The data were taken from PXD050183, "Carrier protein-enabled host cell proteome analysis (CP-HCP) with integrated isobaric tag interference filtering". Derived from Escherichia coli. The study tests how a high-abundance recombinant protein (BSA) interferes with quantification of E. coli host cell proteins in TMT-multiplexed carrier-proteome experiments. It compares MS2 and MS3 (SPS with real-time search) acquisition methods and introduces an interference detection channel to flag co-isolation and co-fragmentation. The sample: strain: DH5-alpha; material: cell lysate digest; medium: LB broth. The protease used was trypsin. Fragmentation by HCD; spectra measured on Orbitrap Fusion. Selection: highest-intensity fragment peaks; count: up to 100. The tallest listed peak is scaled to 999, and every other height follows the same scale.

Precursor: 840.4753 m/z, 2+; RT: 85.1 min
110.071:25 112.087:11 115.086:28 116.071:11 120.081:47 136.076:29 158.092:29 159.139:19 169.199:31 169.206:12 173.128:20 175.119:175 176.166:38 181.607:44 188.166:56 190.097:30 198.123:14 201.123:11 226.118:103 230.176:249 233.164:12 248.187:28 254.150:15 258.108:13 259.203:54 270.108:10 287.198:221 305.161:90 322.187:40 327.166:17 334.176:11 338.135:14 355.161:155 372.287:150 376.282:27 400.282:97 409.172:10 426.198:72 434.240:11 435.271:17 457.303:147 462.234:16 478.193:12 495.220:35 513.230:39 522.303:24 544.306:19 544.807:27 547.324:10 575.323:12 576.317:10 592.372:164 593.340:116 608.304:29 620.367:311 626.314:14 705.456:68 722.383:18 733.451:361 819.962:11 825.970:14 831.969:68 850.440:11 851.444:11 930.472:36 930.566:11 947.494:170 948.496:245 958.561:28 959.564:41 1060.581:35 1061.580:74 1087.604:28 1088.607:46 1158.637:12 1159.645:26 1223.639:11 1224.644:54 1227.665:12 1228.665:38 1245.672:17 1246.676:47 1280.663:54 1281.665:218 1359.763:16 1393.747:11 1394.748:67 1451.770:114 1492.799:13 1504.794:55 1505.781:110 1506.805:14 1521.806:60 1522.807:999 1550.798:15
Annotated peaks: 175.119 [y1]; 322.187 [y2]; 435.271 [y3]; 522.303 [y4]; 593.340 [y5]; 722.383 [y6]; 850.440 [y7]; 947.494 [y8]; 1060.581 [y9]; 1223.639 [y10]; 1280.663 [y11]; 1393.747 [y12]; 620.367 [b4]; 733.451 [b5]; 958.561 [b7]; 1087.604 [b8]; 1158.637 [b9]; 1245.672 [b10]; 158.092 [y1-17]; 305.161 [y2-17]; 576.317 [y5-17]; 930.472 [y8-17]; 1227.665 [b10-18]; 930.566 [a7]; 334.176 [IGY internal]; 355.161 [PQE internal]; 426.198 [PQEA internal]; 513.230 [PQEAS internal]; 626.314 [PQEASI internal]; 112.087 [immonium R-17]; 120.081 [immonium F]; 136.076 [immonium Y]; 851.444 [y7 iso1]
Possible sequences:
* (tmt)-GIGYLPQEASIFR, very strong, 99%
Precursor error: +6.8 ppm
Bonds covered: 12 of 12
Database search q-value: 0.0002